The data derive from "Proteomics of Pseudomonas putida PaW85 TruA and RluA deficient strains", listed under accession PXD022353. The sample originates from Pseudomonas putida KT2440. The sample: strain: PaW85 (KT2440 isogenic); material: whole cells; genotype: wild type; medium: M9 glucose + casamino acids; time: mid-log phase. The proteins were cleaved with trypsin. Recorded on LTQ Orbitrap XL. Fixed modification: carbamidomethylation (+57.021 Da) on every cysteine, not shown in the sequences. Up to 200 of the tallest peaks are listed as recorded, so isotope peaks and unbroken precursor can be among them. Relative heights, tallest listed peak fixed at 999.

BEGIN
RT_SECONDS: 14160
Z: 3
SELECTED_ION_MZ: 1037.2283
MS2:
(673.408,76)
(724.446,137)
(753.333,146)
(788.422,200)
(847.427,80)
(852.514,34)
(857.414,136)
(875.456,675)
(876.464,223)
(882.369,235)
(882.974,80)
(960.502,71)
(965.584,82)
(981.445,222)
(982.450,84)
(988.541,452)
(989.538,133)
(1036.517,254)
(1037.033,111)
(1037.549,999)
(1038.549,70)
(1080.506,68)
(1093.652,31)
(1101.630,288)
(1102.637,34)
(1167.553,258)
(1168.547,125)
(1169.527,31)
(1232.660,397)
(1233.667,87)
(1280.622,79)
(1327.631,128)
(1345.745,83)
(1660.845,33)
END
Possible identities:
  GRNGLLIGAIQVQEGEEIMLISDQGTLVR, 90%
Elemental formula: C133H229N39O44S
Error: +0.9 ppm
Share of listed intensity explained: 50%
Protein: DNA gyrase subunit A (gyrA, Q88M08)
Residues: 822-850
Organism: Pseudomonas putida
Neutral mass: 3108.663 Da
Order not fixed by the main ion series: G1-I7, G8-A9, V12-E14, G15-E17, Q24-R29
Interpreted peaks: 673.408 y6+, 788.422 y7+, 875.456 y8+, 988.541 y9+, 1101.630 y10+, 1232.660 y11+, 1345.745 y12+, 1660.845 y15+, 724.446 b7+, 852.514 b9+, 965.584 b10+, 1093.652 b11+, 882.974 b17++, 876.464 y8+ isotope, 989.538 y9+ isotope, 1102.637 y10+ isotope, 1233.667 y11+ isotope